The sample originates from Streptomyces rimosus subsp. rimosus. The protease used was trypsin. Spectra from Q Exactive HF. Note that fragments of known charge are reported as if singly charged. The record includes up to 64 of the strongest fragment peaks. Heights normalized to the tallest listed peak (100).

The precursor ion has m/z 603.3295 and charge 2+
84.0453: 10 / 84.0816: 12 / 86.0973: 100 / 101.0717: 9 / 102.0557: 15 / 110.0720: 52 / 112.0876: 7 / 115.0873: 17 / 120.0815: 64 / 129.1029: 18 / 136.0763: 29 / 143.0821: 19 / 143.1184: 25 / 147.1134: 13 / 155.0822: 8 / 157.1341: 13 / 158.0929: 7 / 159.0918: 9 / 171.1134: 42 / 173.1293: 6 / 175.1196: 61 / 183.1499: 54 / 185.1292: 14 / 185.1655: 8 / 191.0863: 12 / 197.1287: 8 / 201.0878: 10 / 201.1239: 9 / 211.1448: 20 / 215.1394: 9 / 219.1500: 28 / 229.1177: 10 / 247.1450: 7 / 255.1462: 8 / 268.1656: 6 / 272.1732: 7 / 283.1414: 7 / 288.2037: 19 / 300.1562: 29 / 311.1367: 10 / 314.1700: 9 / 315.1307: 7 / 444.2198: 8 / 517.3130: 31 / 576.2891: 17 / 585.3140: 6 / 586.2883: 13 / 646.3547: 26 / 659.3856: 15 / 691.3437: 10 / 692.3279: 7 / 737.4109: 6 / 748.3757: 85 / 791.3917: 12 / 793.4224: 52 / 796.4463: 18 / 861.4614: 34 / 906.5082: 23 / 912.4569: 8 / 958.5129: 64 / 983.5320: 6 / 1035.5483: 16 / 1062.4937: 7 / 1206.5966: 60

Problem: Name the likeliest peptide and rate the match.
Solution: {"VAELFEGTALR": "firm"}

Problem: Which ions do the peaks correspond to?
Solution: 84.0453 [immonium E-H2O], 86.0973 [immonium L/I], 102.0557 [immonium E], 112.0876 [immonium R-NH3], 120.0815 [immonium F], 143.1184 [a2], 158.0929 [y1-NH3], 171.1134 [b2], 175.1196 [y1], 288.2037 [y2], 300.1562 [b3], 314.1700 [internal-AEL], 517.3130 [y5], 646.3547 [y6], 793.4224 [y7], 906.5082 [y8], 1035.5483 [y9]

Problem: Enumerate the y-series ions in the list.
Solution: y1, y2, y5, y6, y7, y8 and y9.